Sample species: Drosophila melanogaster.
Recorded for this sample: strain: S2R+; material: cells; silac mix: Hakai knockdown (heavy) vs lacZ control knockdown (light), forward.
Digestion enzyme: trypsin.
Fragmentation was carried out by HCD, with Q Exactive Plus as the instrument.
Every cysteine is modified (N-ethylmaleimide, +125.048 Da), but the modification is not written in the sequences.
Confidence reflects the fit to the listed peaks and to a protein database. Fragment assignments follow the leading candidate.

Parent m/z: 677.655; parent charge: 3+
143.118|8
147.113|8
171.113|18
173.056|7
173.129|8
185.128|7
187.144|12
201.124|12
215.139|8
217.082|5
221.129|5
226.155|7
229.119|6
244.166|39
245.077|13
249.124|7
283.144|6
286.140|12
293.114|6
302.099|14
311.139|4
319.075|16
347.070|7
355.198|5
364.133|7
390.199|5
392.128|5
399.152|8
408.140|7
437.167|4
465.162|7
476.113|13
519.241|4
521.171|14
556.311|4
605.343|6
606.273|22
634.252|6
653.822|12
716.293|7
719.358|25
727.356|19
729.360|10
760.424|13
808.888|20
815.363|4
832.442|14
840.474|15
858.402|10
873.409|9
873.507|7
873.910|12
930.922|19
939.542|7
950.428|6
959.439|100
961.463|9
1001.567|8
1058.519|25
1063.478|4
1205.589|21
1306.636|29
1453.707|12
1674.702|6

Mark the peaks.
147.11 [y1 +K], 244.17 [y2 +P], 729.36 [y5 +CKE], 858.40 [y6 +E], 1058.52 [y8 +VT], 1205.59 [y9 +F], 1306.64 [y10 +T], 653.82 [y10++], 1453.71 [y11 +F], 727.36 [y11++], 808.89 [y12++ +Y], 873.41 [y13++ +E], 930.92 [y14++ +D], 171.11 [b2 +IG], 286.14 [b3 +D], 226.16 [y2-H2O], 355.20 [y3-H2O], 950.43 [y15-H2O++], 143.12 [a2], 173.06 [internal GD], 173.13 [internal VT-CO], 201.12 [internal VT], 217.08 [internal DE-CO], 221.13 [internal FT-CO], 245.08 [internal DE], 249.12 [internal FT], 283.14 [internal YF-CO], 293.11 [internal EY], 302.10 [internal GDE], 311.14 [internal YF], 408.14 [internal DEY], 465.16 [internal GDEY], 873.91 [y13++ iso1]

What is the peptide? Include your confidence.
IGDEYFTFVTECKEPK - 99%

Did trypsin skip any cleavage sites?
Cleavage was missed after K13, for a total of 1.

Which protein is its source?
T-complex protein 1 subunit gamma (CCT3, P48605), residues 357 to 372.

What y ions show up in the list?
y1, y2, y5, y6, y8, y9, y10, y11, y12, y13 and y14.

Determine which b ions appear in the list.
b2 and b3.